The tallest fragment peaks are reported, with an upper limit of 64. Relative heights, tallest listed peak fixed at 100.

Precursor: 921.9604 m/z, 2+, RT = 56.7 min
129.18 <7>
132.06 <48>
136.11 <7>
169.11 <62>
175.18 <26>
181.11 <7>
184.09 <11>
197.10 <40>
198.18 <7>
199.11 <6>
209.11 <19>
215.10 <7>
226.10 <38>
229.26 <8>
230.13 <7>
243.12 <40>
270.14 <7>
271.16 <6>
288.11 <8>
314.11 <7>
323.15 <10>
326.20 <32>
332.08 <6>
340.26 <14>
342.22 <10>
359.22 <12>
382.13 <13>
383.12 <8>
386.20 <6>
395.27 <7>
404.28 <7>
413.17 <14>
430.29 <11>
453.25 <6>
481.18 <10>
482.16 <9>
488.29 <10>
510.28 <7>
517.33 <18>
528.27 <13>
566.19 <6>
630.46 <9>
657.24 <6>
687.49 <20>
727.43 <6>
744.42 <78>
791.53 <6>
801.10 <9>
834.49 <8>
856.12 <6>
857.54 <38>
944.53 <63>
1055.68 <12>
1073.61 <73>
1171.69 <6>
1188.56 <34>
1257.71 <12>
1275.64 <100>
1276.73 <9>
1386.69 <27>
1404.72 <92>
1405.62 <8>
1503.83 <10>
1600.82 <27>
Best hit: NQPVESDESLGGLSAALR
Certainty: high
PTMs: none; Calculated mass: 1841.9119 Da; Error: -3.1 ppm; Bond coverage: 16 of 17; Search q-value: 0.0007; From protein: Interleukin-1 receptor-associated kinase 1 (IRAK1, P51617); Protein positions: 583-600; Residues whose order the peaks leave open: N1-Q2
Fragment assignments:
| m/z | ion |
|---|---|
| 175.18 | y1 |
| 215.10 | a2 |
| 226.10 | b2-NH3 |
| 243.12 | b2 |
| 270.14 | y2-H2O |
| 288.11 | y2 |
| 323.15 | b3-NH3 |
| 340.26 | b3 |
| 342.22 | y3-NH3 |
| 359.22 | y3 |
| 413.17 | y4-NH3 |
| 430.29 | y4 |
| 517.33 | y5 |
| 528.27 | y11-H2O++ |
| 630.46 | y6 |
| 687.49 | y7 |
| 727.43 | y8-NH3 |
| 744.42 | y8 |
| 801.10 | y16++ |
| 856.12 | y17-H2O++ |
| 857.54 | y9 |
| 944.53 | y10 |
| 1055.68 | y11-H2O |
| 1073.61 | y11 |
| 1171.69 | y12-NH3 |
| 1188.56 | y12 |
| 1257.71 | y13-H2O |
| 1275.64 | y13 |
| 1276.73 | y13 iso1 |
| 1386.69 | y14-H2O |
| 1404.72 | y14 |
| 1405.62 | y14 iso1 |
| 1503.83 | y15 |
| 1600.82 | y16 |

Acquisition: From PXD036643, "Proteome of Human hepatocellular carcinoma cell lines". Sample source (organism): Homo sapiens. Experimental condition: run type: fraction series; strain: HCCLM3; material: cultured cells; health: hepatocellular carcinoma; medium: DMEM with 10% fetal bovine serum; extract: whole-cell lysate tryptic peptides, high-pH reversed-phase fractionated; fraction: 3. Protease used: trypsin. Fragment spectra were generated by HCD and measured on Q Exactive HF. Fragment m/z values are accurate only to about 0.5.